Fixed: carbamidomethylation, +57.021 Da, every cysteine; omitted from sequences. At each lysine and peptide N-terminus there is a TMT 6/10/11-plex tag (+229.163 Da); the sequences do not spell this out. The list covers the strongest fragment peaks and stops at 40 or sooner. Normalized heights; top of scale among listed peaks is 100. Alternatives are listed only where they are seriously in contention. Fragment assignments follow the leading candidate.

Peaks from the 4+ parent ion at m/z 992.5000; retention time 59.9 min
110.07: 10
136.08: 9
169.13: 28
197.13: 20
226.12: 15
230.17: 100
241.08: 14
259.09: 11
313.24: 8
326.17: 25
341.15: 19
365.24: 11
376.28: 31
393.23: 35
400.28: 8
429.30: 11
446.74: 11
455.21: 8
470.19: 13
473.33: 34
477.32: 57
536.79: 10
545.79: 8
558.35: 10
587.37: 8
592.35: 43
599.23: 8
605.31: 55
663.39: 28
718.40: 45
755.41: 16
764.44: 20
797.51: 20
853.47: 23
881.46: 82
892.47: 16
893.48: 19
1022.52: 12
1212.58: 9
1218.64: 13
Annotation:
136.08: imm(Y)
169.13: int PV-CO
197.13: int PV
226.12: int PQ
230.17: whole tag
241.08: int EE-H2O
259.09: int EE
326.17: int PDL
341.15: int PQD
365.24: a1
376.28: y1
393.23: b1
429.30: int AK
455.21: int EPVE
470.19: int PQDE
477.32: y2
558.35: int EAK
592.35: y3
599.23: int PQDEE
605.31: b3
663.39: y4
718.40: b4
764.44: y5
853.47: a5
881.46: b5
893.48: y6
1022.52: y7
1212.58: b16^2
1218.64: y9
Ranking:
* YPDLYPQDEEEEEEAKPVEPVEETADTK (fairly high)
Theoretical neutral mass: 3965.9402 Da; Bonds covered: 13 of 27; Protein: Mitochondrial intermembrane space import and assembly protein 40 (Chchd4, Q8VEA4); Precursor neutral mass: 3965.971 Da; Residues the ladder does not order: P2-D3, P6-K16, P17-E19, P20-V21

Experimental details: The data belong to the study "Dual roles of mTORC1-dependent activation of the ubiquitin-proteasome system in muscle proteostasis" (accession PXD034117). The sample under study is from Mus musculus. Sample conditions: material: skeletal muscle. Protease: trypsin. Note that the instrument was Q Exactive HF.